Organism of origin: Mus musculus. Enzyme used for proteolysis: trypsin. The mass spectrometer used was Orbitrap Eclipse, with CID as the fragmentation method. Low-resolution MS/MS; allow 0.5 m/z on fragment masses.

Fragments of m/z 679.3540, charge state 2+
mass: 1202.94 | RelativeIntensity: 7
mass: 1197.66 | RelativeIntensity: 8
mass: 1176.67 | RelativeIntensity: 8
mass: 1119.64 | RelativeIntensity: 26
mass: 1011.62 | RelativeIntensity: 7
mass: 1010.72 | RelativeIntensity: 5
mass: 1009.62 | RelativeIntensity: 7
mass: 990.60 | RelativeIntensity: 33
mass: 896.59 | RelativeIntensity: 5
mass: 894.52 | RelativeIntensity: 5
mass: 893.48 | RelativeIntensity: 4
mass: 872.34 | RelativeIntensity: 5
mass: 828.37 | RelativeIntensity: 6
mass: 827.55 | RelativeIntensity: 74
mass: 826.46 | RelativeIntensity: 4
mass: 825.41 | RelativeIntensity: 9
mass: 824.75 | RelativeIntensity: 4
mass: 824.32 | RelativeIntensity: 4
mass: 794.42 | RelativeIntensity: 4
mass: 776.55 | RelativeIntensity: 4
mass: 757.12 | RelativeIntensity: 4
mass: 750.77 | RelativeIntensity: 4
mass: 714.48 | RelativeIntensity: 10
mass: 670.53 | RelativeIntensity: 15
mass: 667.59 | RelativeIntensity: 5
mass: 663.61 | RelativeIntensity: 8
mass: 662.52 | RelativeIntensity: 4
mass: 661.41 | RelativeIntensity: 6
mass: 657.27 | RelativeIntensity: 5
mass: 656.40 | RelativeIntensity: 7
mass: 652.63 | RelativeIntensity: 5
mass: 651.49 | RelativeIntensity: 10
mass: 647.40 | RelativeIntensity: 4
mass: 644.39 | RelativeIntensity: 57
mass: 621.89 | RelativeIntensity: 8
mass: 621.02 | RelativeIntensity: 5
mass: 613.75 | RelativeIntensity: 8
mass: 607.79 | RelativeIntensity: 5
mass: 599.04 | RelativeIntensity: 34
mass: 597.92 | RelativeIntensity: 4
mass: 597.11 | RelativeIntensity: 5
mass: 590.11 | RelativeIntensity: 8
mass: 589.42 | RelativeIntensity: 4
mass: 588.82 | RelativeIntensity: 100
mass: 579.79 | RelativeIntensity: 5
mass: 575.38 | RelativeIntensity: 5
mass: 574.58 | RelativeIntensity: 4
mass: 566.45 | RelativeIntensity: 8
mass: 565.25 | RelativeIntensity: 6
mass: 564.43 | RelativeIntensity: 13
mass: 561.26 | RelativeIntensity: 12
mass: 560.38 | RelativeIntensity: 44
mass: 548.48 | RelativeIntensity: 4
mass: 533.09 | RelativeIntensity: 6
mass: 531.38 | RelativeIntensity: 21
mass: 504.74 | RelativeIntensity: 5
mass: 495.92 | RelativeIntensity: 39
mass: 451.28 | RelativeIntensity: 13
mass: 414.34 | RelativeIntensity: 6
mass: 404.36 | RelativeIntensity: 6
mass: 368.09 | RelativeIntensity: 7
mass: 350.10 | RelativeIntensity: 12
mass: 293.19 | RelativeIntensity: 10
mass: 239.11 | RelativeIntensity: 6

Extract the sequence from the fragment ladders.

A precursor at m/z 679.3540 with charge 2+ means a neutral mass of 1356.693 Da.

y series | from C-terminus | start H2O + H+ (19.018):
y2 239.11: +220.09 = a gap that fits G + Y (order open)
y3 368.09: +128.98 = E
y4 531.38: +163.29 = Y
y5 644.39: +113.01 = L/I
Remainder from the last y ion to MH+: 713.31 = residues left unassigned

b ladder as read from the N-terminus, with a proton (1.007) as the base:
b1 404.36: +403.35 = V with the terminal +304.21
b3 714.48: +310.12 = a gap that fits F + Y, or M(+15.99) + Y (order open)
b4 827.55: +113.07 = L/I
b5 990.60: +163.05 = Y
b6 1119.64: +129.04 = E
b7 1176.67: +57.03 = G
Difference between MH+ less water and the last b ion: 163.02 = Y

Together the steps give (+304.21)-V<310.12>LYEGY, with each open stretch written as its mass. Each L may be isoleucine.

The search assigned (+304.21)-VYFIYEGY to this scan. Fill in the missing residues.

310.12: YF, 310.132 by calculation
Calculated mass 1356.693 Da; observed 1356.693 Da.

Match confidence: 99%
Ion assignments:
- y2, 239.11
- y3-18, 350.10
- y3, 368.09
- b1, 404.36
- y4, 531.38
- y5, 644.39
- prec-18^2, 670.53
- b3, 714.48
- b4, 827.55
- b4 isotope, 828.37
- b5, 990.60
- b6, 1119.64
- b7, 1176.67